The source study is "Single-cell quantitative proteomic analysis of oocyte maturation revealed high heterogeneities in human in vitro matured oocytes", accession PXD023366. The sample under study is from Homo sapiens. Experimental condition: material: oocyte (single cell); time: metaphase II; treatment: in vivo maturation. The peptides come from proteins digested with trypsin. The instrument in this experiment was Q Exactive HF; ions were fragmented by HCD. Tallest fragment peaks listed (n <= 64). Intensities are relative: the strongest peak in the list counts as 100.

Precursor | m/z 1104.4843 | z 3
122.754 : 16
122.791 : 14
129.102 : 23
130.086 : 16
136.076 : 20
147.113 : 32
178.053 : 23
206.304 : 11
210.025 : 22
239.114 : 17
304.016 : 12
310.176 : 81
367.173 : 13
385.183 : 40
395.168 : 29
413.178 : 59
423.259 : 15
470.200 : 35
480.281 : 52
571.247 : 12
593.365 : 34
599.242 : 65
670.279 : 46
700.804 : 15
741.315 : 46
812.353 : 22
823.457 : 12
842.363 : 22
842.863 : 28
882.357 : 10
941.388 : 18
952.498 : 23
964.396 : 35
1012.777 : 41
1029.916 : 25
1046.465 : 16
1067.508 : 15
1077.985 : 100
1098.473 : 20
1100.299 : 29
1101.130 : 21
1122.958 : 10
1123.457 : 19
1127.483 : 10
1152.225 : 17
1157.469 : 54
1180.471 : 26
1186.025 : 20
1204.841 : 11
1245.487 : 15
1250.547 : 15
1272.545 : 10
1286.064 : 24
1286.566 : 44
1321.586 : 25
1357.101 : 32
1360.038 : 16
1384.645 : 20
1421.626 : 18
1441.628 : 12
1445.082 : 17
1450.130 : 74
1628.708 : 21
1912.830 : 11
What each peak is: 129.102 is y1-H2O, 130.086 is y1-NH3, 136.076 is Y immonium, 147.113 is y1, 239.114 is internal TH, 310.176 is y2, 385.183 is a4, 395.168 is b4-H2O, 413.178 is b4, 423.259 is y3, 470.200 is b5, 480.281 is y4, 571.247 is a6, 593.365 is y5, 599.242 is b6, 670.279 is b7, 700.804 is b14^2+, 741.315 is b8, 812.353 is b9, 823.457 is y7, 842.363 is b17^2+, 842.863 is b17^2+ isotope, 941.388 is b10, 952.498 is y8, 964.396 is b19^2+, 1012.777 is y27^3+, 1029.916 is b20^2+, 1046.465 is y28^3+, 1077.985 is y18^2+, 1098.473 is precursor-H2O^3+, 1122.958 is b21^2+, 1123.457 is b21^2+ isotope, 1157.469 is b12, 1180.471 is b22^2+, 1186.025 is y20^2+, 1250.547 is y21^2+, 1286.064 is y22^2+, 1286.566 is y22^2+ isotope, 1321.586 is y23^2+, 1357.101 is y24^2+, 1360.038 is b25^2+, 1384.645 is y11, 1421.626 is y25^2+, 1441.628 is y26-NH3^2+, 1445.082 is b27^2+, 1450.130 is y26^2+, 1628.708 is y13
Assignment: SSTHGEAAAETDSRPADEDMWDETELGLYK
Confidence: confident, 99%
Lower-ranked matches: -
Molecular formula: C138H207N37O56S; Error: +3.1 ppm; Bonds covered: 22 of 29; Protein: E3 ubiquitin-protein ligase UHRF1 (UHRF1, Q96T88); Protein positions: 107-136; Stretches of unproven order: T11-D12, S13-R14, P15-D17, E18-D19, T24-E25